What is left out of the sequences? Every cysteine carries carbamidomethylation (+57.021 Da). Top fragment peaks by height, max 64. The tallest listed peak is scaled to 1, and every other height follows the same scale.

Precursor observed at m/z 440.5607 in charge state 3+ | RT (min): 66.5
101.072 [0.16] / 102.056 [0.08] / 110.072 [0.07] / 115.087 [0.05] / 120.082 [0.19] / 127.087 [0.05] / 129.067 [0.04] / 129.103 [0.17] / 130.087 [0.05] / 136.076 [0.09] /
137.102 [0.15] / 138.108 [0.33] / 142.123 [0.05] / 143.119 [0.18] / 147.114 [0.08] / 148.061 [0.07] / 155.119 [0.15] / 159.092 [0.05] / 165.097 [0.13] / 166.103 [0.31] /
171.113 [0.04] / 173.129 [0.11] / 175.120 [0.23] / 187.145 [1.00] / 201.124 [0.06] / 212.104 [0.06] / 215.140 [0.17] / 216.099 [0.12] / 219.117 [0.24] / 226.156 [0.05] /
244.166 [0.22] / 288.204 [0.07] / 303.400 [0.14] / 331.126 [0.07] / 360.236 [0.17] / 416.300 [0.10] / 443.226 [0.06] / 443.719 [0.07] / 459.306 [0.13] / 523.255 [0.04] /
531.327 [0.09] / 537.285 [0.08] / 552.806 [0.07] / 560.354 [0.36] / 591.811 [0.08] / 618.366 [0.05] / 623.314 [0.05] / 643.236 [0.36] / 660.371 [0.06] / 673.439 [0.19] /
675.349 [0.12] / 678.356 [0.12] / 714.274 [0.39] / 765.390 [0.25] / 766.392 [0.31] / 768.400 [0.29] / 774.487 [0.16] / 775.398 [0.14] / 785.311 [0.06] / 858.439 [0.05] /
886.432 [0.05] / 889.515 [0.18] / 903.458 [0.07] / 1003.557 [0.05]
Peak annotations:
* 101.072 = immonium Q
* 102.056 = immonium E
* 175.120 = y1
* 219.117 = a2
* 288.204 = y2
* 416.300 = y3
* 443.226 = y7-H2O++
* 443.719 = y7-NH3++
* 531.327 = y4
* 537.285 = y9++
* 660.371 = y5
* 775.398 = y6
* 886.432 = y7-NH3
* 903.458 = y7
What it could be:
1. M(+15.99)VGLQDEDKIR, 0.90
Chemical formula: C54H94N16O20S | Error: +3.9 ppm | Intensity explained: 16% | Cleavages seen: 8 of 10 | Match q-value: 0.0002 | Protein match: GEO01508p1 (Dmel\CG8993, Q9W022)
Another precursor seems to contribute: TLTNDTLTVGKR (3+, m/z 440.25): b2 215.140, y3 360.236, y4 459.306, y5 560.354, y6 673.439, y7 774.487, y8 889.515, y9 1003.557

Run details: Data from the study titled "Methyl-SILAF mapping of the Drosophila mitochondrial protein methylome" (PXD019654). The sample was obtained from Drosophila melanogaster. The enzyme used for digestion was trypsin. The fragmentation method was HCD.